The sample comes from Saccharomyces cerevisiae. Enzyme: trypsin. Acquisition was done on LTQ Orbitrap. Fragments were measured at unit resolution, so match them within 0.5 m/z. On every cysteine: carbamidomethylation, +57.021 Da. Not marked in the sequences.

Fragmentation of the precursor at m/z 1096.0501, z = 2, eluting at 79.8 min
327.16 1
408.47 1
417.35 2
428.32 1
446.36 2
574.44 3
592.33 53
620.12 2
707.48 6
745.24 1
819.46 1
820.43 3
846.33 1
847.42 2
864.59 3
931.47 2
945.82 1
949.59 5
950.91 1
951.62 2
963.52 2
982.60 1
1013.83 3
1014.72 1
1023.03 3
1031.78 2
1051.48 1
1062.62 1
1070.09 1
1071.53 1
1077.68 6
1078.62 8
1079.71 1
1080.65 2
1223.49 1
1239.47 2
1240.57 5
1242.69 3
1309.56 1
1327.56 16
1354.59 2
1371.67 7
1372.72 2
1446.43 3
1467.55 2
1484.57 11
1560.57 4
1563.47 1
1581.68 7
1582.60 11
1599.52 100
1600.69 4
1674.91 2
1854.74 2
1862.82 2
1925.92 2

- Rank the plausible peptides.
  K[+6.0201]VTGMNNLSCMEIDPSAALK[+6.0201]
Probability correct: 0.99

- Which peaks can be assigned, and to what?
  - 592.33: y6+
- 707.48: y7+
- 820.43: y8+
- 949.59: y9+
- 1080.65: y10+
- 1240.57: y11+
- 1327.56: y12+
- 864.59: b8+
- 1242.69: b11+
- 1371.67: b12+
- 1484.57: b13+
- 1599.52: b14+
- 1854.74: b17+
- 574.44: y6-H2O+
- 847.42: b8-NH3+
- 1354.59: b12-NH3+
- 1581.68: b14-H2O+
- 1582.60: b14-NH3+
- 1372.72: b12+ isotope
- 1600.69: b14+ isotope

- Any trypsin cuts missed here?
  There are none.

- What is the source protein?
  ATPase GET3 (GET3, Q12154), residues 76 to 95.